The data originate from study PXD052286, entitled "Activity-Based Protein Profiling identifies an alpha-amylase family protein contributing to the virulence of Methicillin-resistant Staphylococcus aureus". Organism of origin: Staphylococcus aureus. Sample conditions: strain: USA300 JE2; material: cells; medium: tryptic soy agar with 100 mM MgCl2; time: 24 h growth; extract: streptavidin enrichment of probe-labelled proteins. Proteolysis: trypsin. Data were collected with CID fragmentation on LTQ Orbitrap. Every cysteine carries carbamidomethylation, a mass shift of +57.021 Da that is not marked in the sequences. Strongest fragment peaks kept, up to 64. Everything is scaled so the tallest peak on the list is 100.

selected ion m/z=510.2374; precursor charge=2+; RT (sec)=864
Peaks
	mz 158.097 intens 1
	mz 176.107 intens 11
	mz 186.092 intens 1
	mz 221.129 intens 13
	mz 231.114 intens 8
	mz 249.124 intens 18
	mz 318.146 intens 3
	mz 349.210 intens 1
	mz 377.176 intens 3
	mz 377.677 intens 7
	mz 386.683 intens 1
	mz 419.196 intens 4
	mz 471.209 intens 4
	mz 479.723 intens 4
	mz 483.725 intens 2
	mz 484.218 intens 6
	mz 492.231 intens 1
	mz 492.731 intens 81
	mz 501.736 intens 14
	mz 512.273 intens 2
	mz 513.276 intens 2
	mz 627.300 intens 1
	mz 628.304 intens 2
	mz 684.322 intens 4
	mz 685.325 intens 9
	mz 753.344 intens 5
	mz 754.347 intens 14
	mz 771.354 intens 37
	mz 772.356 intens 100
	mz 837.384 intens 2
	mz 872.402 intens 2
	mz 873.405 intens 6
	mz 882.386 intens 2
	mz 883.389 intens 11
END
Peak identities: a2 (221.129) | b2-H2O (231.114) | b2 (249.124) | b3-H2O (318.146) | y3 (349.210) | y7-H2O²⁺ (377.176) | y4 (512.273) | y5 (627.300) | y6 (684.322) | y7-H2O (753.344) | y7 (771.354) | y8 (872.402)
Ranked matches:
1. FTSGDYTTK [99%]
Modifications: none
Calculated monoisotopic mass: 1018.4607 Da
Protein's organism: Staphylococcus aureus
Measured neutral mass: 1018.460 Da
Residues whose order the peaks leave open: T7-K9